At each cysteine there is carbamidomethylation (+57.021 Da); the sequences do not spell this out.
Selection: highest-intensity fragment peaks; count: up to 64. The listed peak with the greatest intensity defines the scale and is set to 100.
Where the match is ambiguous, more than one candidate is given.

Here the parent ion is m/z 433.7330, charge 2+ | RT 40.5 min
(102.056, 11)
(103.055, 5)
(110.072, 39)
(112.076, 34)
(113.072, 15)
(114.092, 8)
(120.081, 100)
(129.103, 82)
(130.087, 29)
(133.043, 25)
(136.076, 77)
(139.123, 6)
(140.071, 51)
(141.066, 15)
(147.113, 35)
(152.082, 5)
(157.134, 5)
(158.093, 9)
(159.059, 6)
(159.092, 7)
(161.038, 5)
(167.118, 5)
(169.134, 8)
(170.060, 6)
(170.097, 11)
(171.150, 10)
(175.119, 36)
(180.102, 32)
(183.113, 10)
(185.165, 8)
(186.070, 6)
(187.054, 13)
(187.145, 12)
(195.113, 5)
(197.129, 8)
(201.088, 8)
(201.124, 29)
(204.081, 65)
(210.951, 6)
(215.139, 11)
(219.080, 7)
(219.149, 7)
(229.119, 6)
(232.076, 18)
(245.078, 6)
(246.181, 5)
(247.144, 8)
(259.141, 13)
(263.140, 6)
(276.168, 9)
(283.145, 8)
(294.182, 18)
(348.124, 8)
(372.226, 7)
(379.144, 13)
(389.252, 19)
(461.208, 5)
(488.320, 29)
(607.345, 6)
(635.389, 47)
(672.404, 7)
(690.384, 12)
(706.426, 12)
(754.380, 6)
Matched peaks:
y1 +R: 175.119
y2 +T: 276.168
y3 +L: 389.252
y4 +V: 488.320
y5 +F: 635.389
y6 +A: 706.426
b2 +CA: 232.076
b3 +F: 379.144
y1-17: 158.093
y2-17: 259.141
y3-17: 372.226
a1: 133.043
a2: 204.081
imm. F: 120.081
First choice: CAFVLTR
Match probability: 99%
Next best: none close
Mods: only the fixed ones
Share of listed intensity explained: 35%
Taxon: Equus caballus

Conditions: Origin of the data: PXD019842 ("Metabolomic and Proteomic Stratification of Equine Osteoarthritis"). Sampled organism(s): Equus caballus. Sample details: material: synovial fluid; extract: ProteoMiner depleted. Proteins were cut into peptides with trypsin. For these measurements the instrument was Q Exactive.